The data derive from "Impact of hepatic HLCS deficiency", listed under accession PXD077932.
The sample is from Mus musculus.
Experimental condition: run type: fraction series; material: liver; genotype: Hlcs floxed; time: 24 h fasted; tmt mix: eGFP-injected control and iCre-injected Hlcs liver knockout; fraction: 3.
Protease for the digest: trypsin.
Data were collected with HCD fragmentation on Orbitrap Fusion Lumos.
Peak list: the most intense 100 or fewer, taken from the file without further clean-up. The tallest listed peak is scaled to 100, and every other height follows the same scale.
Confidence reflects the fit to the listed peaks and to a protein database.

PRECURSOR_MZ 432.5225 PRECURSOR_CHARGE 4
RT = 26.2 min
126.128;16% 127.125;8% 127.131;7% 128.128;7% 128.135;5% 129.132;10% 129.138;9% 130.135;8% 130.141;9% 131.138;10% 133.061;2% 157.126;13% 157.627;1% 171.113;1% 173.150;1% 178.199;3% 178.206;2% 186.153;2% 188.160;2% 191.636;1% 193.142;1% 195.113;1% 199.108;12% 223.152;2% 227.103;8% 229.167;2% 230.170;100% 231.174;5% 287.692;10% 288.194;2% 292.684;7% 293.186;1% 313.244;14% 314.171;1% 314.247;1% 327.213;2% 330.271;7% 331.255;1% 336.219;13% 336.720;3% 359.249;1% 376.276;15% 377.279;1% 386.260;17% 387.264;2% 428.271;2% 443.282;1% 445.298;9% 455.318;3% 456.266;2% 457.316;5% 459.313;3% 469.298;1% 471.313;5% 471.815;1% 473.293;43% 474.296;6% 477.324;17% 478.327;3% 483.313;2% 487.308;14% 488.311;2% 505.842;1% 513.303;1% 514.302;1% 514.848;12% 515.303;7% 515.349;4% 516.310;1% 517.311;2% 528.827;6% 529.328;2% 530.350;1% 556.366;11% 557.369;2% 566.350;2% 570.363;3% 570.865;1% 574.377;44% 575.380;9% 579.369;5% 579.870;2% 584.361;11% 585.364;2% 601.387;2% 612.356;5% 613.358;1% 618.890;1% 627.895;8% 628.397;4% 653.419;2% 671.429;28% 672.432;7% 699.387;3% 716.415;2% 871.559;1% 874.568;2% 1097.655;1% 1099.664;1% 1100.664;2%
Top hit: DK[TMT6plex]PEK[TMT6plex]PPTK[TMT6plex]
Posterior probability: 0.99
Alternatives: none
Modified residues: a TMT 6/10/11-plex tag on K2, a TMT 6/10/11-plex tag on K5 and a TMT 6/10/11-plex tag on K9 | Monoisotopic mass: 1726.0598 Da | Precursor mass error: +0.7 ppm | Explained intensity: 80% | Bonds covered: 7 of 8 | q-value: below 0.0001 | Protein match: Calpastatin (Cast, P51125) | Species: Mus musculus | Order not fixed by the main ion series: D1-K2
Marked peaks:
126.128: reporter
127.125: reporter
127.131: reporter
128.128: reporter
128.135: reporter
129.132: reporter
129.138: reporter
130.135: reporter
130.141: reporter
131.138: reporter
171.113: int(PT-CO)
195.113: int(PP)
199.108: int(PT)
227.103: int(PE)
230.170: tag ion
231.174: tag ion 13C
287.692: y3 2+
288.194: y3 2+ 13C
327.213: y4-H2O 2+
336.219: y4 2+
336.720: y4 2+ 13C
359.249: y1-NH3
376.276: y1
377.279: y1 13C
445.298: a2
455.318: int(K[TMT6plex]P)
456.266: b2-NH3
459.313: y2-H2O
469.298: int(EK[TMT6plex]-H2O)
473.293: b2
474.296: b2 13C
477.324: y2
478.327: y2 13C
487.308: int(EK[TMT6plex])
488.311: int(EK[TMT6plex]) 13C
505.842: y5-H2O 2+
514.848: y5 2+
515.349: y5 2+ 13C
528.827: b5 2+
529.328: b5 2+ 13C
556.366: y3-H2O
557.369: y3-H2O 13C
566.350: int(K[TMT6plex]PE-H2O)
570.363: y6-H2O 2+
570.865: y6-H2O 2+ 13C
574.377: y3
575.380: y3 13C
579.369: y6 2+
579.870: y6 2+ 13C
584.361: int(K[TMT6plex]PE)
585.364: int(K[TMT6plex]PE) 13C
618.890: y7-H2O 2+
627.895: y7 2+
628.397: y7 2+ 13C
653.419: y4-H2O
671.429: y4
672.432: y4 13C
699.387: b4